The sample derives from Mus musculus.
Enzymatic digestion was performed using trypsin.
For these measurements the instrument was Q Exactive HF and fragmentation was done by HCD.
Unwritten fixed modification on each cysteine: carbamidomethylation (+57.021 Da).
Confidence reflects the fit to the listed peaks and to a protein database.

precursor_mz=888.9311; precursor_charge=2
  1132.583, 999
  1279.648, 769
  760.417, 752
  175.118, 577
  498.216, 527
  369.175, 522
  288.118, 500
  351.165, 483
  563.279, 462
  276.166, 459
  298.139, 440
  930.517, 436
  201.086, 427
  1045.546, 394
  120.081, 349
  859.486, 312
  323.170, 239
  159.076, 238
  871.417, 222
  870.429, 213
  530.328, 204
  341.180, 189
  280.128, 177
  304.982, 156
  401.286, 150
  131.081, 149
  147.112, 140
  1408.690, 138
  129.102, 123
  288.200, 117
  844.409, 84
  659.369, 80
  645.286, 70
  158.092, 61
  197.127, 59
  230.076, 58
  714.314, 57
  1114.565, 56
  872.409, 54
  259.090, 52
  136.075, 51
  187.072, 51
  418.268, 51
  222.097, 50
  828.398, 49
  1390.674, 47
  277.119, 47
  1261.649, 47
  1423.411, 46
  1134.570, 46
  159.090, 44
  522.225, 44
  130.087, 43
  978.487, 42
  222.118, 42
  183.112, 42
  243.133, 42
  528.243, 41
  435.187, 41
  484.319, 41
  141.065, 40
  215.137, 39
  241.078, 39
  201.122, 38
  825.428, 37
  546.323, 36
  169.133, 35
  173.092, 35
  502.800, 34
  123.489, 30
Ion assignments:
- imm(F), 120.081
- internal-SA-28, 131.081
- internal-SA-18, 141.065
- y1-17, 158.092
- internal-SA, 159.076
- internal-AE-28, 173.092
- y1, 175.118
- a2, 183.112
- internal-DA, 187.072
- internal-AE, 201.086
- internal-VT, 201.122
- internal-EI-28, 215.137
- internal-EI, 243.133
- internal-EE, 259.090
- internal-EF, 277.119
- b3-18, 280.128
- internal-SAE, 288.118
- y2, 288.200
- b3, 298.139
- a4, 341.180
- b4-18, 351.165
- b4, 369.175
- y3, 401.286
- internal-SAEF, 435.187
- b5, 498.216
- y4, 530.328
- b6, 645.286
- y5, 659.369
- y6, 760.417
- y7, 859.486
- y8, 930.517
- y9, 1045.546
- y10-18, 1114.565
- y10, 1132.583
- y11-18, 1261.649
- y11, 1279.648
- y12-18, 1390.674
- y12, 1408.690
Rank 1: (-17.03)-QVSAEFSDAVTEEILR
Conf.: 99%
Also possible: none found
PTMs: cyclisation to pyroglutamate on the N-terminus
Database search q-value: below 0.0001
Protein: Prolyl 3-hydroxylase OGFOD1 (Ogfod1, Q3U0K8)
Species: Mus musculus
Neutral mass: 1775.848 Da